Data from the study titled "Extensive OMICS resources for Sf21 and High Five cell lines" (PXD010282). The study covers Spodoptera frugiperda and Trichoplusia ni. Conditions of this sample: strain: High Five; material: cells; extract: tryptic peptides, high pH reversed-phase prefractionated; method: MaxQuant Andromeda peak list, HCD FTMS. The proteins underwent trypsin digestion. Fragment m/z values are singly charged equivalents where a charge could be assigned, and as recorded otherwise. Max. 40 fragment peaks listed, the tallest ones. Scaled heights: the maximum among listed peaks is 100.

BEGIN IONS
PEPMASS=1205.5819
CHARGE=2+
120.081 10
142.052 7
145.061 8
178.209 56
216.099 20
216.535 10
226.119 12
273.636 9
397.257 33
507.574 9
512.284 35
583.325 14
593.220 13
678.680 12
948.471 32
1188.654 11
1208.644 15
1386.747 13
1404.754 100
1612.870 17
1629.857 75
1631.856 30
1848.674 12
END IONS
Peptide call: SGAFDDSTPQPVFIYTTAN[Deamidated]HIK
Match confidence: probable
Runners-up: -
Chemical formula: C109H160N26O36
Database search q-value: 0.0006
Matched peaks: y12 at 1404.754, y14 at 1629.857, y4 at 512.284, y3 at 397.257, y8 at 948.471, b3 at 216.099, y10 at 1208.644, y5 at 583.325, y12-18 at 1386.747, b6 at 593.220, internal PQ at 226.119, Imm-F at 120.081, b2 at 145.061